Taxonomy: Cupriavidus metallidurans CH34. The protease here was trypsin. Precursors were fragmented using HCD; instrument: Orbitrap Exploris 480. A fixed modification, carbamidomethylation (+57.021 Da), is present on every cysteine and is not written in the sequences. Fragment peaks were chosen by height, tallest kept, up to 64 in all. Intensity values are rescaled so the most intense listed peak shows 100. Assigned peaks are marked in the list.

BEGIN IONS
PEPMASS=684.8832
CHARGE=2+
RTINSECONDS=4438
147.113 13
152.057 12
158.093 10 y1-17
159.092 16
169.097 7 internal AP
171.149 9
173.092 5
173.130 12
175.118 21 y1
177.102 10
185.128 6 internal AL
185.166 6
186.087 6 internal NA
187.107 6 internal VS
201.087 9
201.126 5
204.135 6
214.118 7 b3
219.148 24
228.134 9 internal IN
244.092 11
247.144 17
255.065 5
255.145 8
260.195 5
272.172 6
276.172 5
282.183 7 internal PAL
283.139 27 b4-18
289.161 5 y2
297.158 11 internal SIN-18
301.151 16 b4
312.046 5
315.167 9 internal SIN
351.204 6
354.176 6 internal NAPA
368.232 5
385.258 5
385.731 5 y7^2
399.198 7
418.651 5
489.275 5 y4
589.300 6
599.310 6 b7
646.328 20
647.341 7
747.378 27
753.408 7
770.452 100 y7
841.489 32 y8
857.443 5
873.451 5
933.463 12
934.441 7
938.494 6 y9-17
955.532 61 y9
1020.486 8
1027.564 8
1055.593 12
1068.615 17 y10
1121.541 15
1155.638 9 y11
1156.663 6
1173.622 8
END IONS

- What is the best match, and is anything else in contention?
  GGVSINAPALTVNR (confidence 0.99)

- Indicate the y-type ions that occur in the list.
  y1, y2, y4, y7, y8, y9, y10 and y11.